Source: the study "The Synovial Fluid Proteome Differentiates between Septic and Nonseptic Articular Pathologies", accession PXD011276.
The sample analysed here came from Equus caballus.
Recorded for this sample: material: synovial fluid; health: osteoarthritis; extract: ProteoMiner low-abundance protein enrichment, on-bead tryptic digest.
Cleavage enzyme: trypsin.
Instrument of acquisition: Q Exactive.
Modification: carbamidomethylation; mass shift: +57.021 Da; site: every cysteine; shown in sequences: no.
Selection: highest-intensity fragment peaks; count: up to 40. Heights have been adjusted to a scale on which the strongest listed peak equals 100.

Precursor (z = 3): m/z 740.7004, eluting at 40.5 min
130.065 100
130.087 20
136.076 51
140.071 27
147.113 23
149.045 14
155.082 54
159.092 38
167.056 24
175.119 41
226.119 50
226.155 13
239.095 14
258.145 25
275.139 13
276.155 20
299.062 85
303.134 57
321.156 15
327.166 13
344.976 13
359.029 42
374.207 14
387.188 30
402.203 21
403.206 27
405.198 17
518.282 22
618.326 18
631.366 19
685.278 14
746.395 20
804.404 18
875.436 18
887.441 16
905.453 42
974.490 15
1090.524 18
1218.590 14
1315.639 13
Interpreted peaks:
  130.087 y1-NH3
  136.076 Imm-Y
  147.113 y1
  155.082 internal PG
  159.092 Imm-W
  226.119 internal PQ
  226.155 b2
  258.145 y2-H2O
  276.155 y2
  327.166 internal PQT
  387.188 y3-H2O
  405.198 y3
  518.282 y4
  618.326 b5
  631.366 y5
  746.395 y6
  804.404 b6
  875.436 y7
  887.441 b7-H2O
  905.453 b7
  1090.524 y9
  1218.590 y11
  1315.639 y12
Candidates:
#1 KPQTYWTPGASQEDLLEEK | very strong
Chemical formula: C99H150N24O34
Theoretical neutral mass: 2219.0746 Da
Error: +2.1 ppm
Share of listed intensity explained: 52%
Bonds covered: 13 of 18
Protein match: Complement factor I (CFI, A0A9L0RE17)
Protein positions: 74-92
Measured neutral mass: 2219.079 Da